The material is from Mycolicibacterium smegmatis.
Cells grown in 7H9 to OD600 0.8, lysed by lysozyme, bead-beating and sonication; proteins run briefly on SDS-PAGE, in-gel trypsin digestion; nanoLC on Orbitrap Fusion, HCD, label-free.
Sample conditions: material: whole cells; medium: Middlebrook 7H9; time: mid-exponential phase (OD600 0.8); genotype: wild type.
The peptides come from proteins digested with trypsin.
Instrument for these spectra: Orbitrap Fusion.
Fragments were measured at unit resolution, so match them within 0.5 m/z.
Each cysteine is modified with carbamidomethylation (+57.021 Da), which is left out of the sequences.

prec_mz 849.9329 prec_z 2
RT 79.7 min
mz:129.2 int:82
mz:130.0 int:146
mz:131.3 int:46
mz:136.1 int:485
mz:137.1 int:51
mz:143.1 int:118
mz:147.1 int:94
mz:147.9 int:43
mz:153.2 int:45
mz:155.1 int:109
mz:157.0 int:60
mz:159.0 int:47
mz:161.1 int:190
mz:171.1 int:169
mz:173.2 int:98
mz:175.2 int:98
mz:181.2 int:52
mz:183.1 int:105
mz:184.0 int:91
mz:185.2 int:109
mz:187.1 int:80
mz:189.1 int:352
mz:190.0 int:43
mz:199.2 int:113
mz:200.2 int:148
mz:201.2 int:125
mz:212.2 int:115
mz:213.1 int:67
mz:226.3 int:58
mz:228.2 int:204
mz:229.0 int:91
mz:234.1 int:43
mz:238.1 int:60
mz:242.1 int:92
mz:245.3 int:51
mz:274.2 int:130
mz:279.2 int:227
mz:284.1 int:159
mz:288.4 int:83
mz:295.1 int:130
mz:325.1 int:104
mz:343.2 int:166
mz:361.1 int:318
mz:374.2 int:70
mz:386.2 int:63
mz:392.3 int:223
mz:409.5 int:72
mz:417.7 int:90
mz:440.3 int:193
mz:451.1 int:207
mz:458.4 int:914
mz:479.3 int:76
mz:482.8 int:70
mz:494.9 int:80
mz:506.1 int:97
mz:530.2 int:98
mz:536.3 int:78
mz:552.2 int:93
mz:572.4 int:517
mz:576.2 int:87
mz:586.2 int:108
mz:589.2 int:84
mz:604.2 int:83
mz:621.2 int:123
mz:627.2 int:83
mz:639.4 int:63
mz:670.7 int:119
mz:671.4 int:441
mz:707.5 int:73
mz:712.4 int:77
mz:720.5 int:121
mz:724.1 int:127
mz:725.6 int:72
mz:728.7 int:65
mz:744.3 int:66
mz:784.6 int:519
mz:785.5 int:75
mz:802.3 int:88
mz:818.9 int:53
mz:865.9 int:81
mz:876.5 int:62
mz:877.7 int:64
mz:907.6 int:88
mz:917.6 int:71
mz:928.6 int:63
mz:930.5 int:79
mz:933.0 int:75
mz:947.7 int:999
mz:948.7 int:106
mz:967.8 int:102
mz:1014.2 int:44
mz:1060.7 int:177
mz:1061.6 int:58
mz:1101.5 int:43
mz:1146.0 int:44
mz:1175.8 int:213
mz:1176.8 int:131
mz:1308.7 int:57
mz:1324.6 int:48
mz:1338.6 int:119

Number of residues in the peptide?
Peptide length = 15 residues.

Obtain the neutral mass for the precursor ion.
That works out to 1697.851 Da: (m/z − 1.00728) × 2.

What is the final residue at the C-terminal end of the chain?
Lysine (K).

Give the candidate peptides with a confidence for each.
  STGDYDIYLVNPTIK 0.99

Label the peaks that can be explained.
147.1 y1 | 458.4 y4 | 572.4 y5 | 671.4 y6 | 784.6 y7 | 947.7 y8 | 1060.7 y9 | 1175.8 y10 | 189.1 b2 | 361.1 b4 | 1338.6 b12 | 129.2 y1-H2O | 440.3 y4-H2O | 930.5 y8-NH3 | 171.1 b2-H2O | 228.2 b3-H2O | 621.2 b6-H2O | 161.1 a2 | 343.2 y3-H2O or b4-H2O | 136.1 imm Y | 785.5 y7 isotope | 948.7 y8 isotope | 1061.6 y9 isotope | 1176.8 y10 isotope

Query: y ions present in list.
y1, y4, y5, y6, y7, y8, y9 and y10.

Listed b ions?
b2, b4 and b12.